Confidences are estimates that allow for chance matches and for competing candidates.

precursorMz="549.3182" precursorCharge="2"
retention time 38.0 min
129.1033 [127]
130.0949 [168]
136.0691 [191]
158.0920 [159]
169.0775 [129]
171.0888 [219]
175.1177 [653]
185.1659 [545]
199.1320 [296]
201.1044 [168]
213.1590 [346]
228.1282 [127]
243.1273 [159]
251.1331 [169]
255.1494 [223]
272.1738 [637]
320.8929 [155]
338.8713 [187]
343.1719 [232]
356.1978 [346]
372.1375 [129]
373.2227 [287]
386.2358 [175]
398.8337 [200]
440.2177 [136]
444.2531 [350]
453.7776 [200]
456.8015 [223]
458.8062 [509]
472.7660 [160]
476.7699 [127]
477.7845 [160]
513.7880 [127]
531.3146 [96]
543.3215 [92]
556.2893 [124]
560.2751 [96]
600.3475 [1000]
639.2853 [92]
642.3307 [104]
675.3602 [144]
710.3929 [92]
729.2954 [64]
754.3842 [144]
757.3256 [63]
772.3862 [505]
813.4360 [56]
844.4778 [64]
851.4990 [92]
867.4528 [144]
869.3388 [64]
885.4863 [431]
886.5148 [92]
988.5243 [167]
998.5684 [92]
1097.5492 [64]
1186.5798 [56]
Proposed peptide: VILGDGVAPTR (99%)
Chemical formula: C48H84N14O15
Error: -2.0 ppm
Backbone bonds with an ion: 8 of 10
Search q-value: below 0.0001
Taxon: Corynebacterium glutamicum
Measured neutral mass: 1096.622 Da
Stretches of unproven order: G4-D5, P9-T10
Explained peaks:
- y6, 600.3475
- y1, 175.1177
- a2, 185.1659
- y8, 772.3862
- y9, 885.4863
- y4, 444.2531
- b2, 213.1590
- y3-NH3, 356.1978
- y3, 373.2227
- y1-NH3, 158.0920
- y8-H2O, 754.3842
- y9-H2O, 867.4528
- y5, 543.3215
- y10, 998.5684

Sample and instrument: Sample organism: Corynebacterium glutamicum ATCC 13032. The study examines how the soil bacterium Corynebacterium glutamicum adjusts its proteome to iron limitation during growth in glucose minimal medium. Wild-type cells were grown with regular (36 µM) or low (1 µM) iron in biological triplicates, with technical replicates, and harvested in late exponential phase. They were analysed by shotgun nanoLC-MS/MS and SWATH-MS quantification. Enzymatic digestion was performed using trypsin. Mass spectrometer used: TripleTOF 6600.